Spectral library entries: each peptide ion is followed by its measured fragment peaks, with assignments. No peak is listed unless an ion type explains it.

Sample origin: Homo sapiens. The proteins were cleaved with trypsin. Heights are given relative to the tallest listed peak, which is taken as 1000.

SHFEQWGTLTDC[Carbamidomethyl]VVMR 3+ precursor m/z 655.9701
m/z=306.158; abundance=366; annotation=y2+
m/z=405.227; abundance=203; annotation=y3+
m/z=501.202; abundance=245; annotation=b4+
m/z=535.249; abundance=102; annotation=b9-NH3++
m/z=612.246; abundance=188; annotation=b5-NH3+
m/z=629.265; abundance=395; annotation=b5+
m/z=664.324; abundance=503; annotation=y5+
m/z=669.326; abundance=132; annotation=y11++
m/z=779.356; abundance=914; annotation=y6+
m/z=880.399; abundance=1000; annotation=y7+
m/z=955.400; abundance=668; annotation=b8-H2O+
m/z=973.420; abundance=650; annotation=b8+
m/z=993.477; abundance=185; annotation=y8+
m/z=1151.554; abundance=99; annotation=y10+
m/z=1302.590; abundance=203; annotation=b11+
Posterior probability: 0.99